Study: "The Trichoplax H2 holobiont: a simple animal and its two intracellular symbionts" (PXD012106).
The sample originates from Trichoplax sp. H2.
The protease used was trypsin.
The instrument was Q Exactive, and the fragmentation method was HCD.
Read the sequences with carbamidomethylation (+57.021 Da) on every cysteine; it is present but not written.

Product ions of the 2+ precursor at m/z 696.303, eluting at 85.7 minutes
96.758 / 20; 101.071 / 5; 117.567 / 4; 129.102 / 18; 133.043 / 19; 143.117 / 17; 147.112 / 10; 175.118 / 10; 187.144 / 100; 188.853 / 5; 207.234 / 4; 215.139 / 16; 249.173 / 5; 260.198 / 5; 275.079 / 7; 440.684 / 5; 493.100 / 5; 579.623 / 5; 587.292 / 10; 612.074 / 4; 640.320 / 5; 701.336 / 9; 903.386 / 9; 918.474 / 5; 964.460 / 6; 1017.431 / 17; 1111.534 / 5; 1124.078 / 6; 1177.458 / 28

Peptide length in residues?
11 residues in total.

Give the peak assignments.
175.118	y_1
587.292	y_4
701.336	y_5
903.386	y_7
1017.431	y_8
1177.458	y_9
215.139	b_2
187.144	a_2
275.079	int. CN
133.043	Imm-C(cam)

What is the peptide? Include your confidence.
TICNSDNPEWR - secure, 99%